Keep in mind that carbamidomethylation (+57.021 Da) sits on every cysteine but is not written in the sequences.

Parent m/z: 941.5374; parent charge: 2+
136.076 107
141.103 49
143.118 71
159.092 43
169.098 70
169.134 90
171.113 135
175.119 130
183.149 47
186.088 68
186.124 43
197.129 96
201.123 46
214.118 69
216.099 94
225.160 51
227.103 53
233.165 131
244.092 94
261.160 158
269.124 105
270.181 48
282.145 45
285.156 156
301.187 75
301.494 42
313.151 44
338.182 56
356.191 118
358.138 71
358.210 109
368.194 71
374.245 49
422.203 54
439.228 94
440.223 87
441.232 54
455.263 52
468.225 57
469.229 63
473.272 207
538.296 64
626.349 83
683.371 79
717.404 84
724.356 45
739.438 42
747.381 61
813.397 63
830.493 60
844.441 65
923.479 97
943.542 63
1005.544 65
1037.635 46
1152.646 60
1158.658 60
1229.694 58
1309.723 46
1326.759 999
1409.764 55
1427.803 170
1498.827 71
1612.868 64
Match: VAVNATPANTLLMLQAVR
Estimated confidence: 0.99
Lower-ranked matches: none found
Mods: none
Calculated monoisotopic mass: 1881.0506 Da
Matched intensity: 42%
Bonds covered: 11 of 17
Species: Streptomyces peucetius
Order not fixed by the main ion series: V1-A2, N9-L11, M13-L14, Q15-V17
Peak annotations: 175.119 -> y1 | 717.404 -> y6 | 830.493 -> y7 | 1158.658 -> y10 | 1229.694 -> y11 | 1326.759 -> y12 | 1427.803 -> y13 | 1498.827 -> y14 | 1612.868 -> y15 | 171.113 -> b2 | 270.181 -> b3 | 455.263 -> b5 | 1409.764 -> b14 | 1309.723 -> y12-NH3 | 538.296 -> b6-H2O | 143.118 -> a2 | 285.156 -> AVN internal | 356.191 -> AVNA internal

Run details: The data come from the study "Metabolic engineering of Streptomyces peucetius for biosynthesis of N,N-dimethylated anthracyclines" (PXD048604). The material is from Streptomyces peucetius subsp. caesius. Peptides were generated by digestion with trypsin. Setup: Q Exactive HF, HCD.